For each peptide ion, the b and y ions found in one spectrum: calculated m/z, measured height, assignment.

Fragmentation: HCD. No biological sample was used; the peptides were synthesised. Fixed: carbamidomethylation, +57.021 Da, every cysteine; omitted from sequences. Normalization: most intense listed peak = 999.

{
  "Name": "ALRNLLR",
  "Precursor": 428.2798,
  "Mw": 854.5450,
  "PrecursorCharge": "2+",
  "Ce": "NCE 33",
  "peak_list": {"175.119": [999, "y1"], "515.330": [276, "y4"], "568.357": [241, "b5"], "681.441": [241, "b6"], "401.287": [172, "y3"], "185.128": [103, "b2"], "288.203": [103, "y2"], "455.272": [103, "b4"], "341.230": [34, "b3"]}
}

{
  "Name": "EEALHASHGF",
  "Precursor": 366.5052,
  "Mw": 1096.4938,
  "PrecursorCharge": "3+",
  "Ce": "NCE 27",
  "peak_list": {"328.151": [999, "y6^2"], "420.212": [559, "y8^2"], "518.236": [400, "y5"], "384.693": [330, "y7^2"], "655.295": [280, "y6"], "223.108": [230, "y2"], "166.086": [210, "y1"], "360.167": [140, "y3"], "447.199": [140, "y4"], "484.733": [110, "y9^2"], "466.715": [40, "b9^2"], "768.379": [20, "y7"]}
}

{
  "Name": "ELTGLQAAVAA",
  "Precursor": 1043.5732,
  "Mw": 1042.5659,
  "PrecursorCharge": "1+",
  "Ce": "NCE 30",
  "peak_list": {"713.383": [999, "b7"], "784.420": [917, "b8"], "514.287": [657, "b5"], "401.203": [479, "b4"], "642.346": [410, "b6"], "883.488": [274, "b9"], "243.134": [150, "b2"]}
}

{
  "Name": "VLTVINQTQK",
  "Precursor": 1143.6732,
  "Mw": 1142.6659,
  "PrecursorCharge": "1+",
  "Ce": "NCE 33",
  "peak_list": {"618.321": [999, "y5"], "314.207": [629, "b3"], "731.405": [509, "y6"], "413.276": [490, "b4"], "376.219": [290, "y3"], "213.160": [240, "b2"], "504.278": [240, "y4"], "526.360": [200, "b5"], "931.521": [200, "y8"], "768.461": [140, "b7"], "275.171": [120, "y2"], "830.473": [100, "y7"], "640.403": [90, "b6"], "869.509": [70, "b8"]}
}

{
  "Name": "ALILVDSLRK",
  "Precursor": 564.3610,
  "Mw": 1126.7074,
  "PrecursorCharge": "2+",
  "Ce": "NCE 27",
  "peak_list": {"830.509": [999, "y7"], "717.425": [949, "y6"], "472.300": [889, "y8^2"], "298.213": [759, "b3"], "618.357": [639, "y5"], "185.128": [529, "b2"], "943.594": [360, "y8"], "415.758": [300, "y7^2"], "411.297": [280, "b4"], "503.330": [260, "y4"], "528.842": [140, "y9^2"], "510.365": [80, "b5"], "147.113": [50, "y1"], "359.216": [50, "y6^2"], "981.609": [40, "b9"], "303.214": [30, "y2"], "625.392": [30, "b6"], "491.308": [10, "b9^2"]}
}

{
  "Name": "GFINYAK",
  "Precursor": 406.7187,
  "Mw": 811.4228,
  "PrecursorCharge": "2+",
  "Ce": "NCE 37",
  "peak_list": {"218.150": [999, "y2"], "381.213": [679, "y3"], "495.256": [619, "y4"], "147.113": [609, "y1"], "608.340": [370, "y5"], "205.097": [240, "b2"], "318.181": [10, "b3"]}
}